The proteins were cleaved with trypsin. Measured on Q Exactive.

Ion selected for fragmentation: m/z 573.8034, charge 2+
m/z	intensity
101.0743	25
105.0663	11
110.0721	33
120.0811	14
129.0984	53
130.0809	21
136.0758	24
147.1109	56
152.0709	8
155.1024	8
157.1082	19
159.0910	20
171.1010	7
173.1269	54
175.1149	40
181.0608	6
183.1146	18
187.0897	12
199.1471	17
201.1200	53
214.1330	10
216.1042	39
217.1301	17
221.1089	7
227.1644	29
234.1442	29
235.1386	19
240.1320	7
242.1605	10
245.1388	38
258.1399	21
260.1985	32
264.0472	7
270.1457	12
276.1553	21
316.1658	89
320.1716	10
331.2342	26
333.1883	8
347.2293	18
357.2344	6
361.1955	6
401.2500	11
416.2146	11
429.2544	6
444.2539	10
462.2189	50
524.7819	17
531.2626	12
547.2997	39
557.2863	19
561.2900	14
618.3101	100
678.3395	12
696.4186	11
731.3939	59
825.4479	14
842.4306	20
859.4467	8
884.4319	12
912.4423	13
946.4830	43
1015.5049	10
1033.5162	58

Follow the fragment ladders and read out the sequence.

With a charge of 2+, the precursor at m/z 573.8034 amounts to 1145.592 Da as a neutral molecule.

Reading the y ions from the C-terminus, with water plus a proton (19.018) as the start:
y1 147.1109: +128.0931 = K
y2 276.1553: +129.0444 = E
y? 462.2189: +186.0636 = possibly W, or A + D, or E + G
y? 561.2900: +99.0711 = V
y? 618.3101: +57.0201 = G
y? 731.3939: +113.0838 = L/I
y? 859.4467: +128.0528 = Q
y? 946.4830: +87.0363 = S
y? 1033.5162: +87.0332 = S
The gap from the last y ion to the whole peptide (MH+) is 113.08, which corresponds to L/I

b ladder (N-terminus first), start = proton (1.007):
b2 201.1200: +200.1127 = possibly L/I + S, or T + V
b4 416.2146: +215.0946 = possibly N + T, or Q + S

That gives LSSQLGV{186.0636}EK; these steps do not settle the rest. Read L as L or I.

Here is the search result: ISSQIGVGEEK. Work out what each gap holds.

- GE: calculated 186.064, observed 186.0636
Whole peptide: calculated 1145.593 Da, measured 1145.592.

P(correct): 99%
Peaks accounted for: 147.1109 = y1; 173.1269 = a2; 183.1146 = b2-H2O; 201.1200 = b2; 270.1457 = b3-H2O; 276.1553 = y2; 416.2146 = b4; 462.2189 = y4; 561.2900 = y5; 618.3101 = y6; 731.3939 = y7; 842.4306 = y8-NH3; 859.4467 = y8; 946.4830 = y9; 1015.5049 = y10-H2O; 1033.5162 = y10